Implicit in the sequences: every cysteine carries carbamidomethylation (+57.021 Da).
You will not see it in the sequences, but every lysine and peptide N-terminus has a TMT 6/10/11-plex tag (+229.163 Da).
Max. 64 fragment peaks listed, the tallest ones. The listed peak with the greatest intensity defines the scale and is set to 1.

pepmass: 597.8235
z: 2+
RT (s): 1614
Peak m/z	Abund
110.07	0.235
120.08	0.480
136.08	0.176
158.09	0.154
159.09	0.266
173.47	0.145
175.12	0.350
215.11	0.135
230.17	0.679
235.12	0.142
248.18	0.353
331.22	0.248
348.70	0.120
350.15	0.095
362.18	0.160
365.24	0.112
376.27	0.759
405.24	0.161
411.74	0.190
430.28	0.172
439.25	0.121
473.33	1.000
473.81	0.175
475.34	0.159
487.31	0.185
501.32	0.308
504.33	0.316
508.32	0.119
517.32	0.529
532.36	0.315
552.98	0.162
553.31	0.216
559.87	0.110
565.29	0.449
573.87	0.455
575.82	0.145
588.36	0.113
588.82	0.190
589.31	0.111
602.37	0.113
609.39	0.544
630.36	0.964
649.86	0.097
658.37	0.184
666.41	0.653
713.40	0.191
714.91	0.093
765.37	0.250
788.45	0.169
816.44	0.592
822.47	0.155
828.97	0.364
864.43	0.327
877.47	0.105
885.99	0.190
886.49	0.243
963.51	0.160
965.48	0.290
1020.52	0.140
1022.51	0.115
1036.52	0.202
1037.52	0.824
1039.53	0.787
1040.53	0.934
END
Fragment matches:
| m/z | ion |
|---|---|
| 120.08 | immonium F |
| 158.09 | y1-NH3 |
| 159.09 | immonium W |
| 175.12 | y1 |
| 215.11 | y2-NH3 |
| 230.17 | intact tag |
| 331.22 | b1 |
| 362.18 | y3-NH3 |
| 430.28 | b2 |
| 473.33 | a3 |
| 501.32 | b3 |
| 565.29 | y4 |
| 588.82 | precursor-H2O++ |
| 589.31 | precursor-NH3++ |
| 602.37 | a4 |
| 630.36 | b4 |
| 765.37 | y6 |
| 788.45 | a5 |
| 816.44 | b5 |
| 864.43 | y7 |
| 963.51 | b6 |
| 1020.52 | b7 |
Sequences that fit:
#1 TVAEWFGR [99%]
Elemental formula: C53[13C]4H84N13[15N]O14 | Precursor mass error: -6.0 ppm | Explained intensity: 39% | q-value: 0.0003 | Measured neutral mass: 1193.632 Da

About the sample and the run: The material is from Thermochaetoides thermophila. The sample: strain: CGMCC 3.17990; material: mycelium; medium: CCM medium; time: 3 days growth; temperature: 30, 50 and 55 °C mixed in one TMT set; fraction: 18. Protein digestion was performed with trypsin. Spectra were recorded on Q Exactive Plus using HCD fragmentation.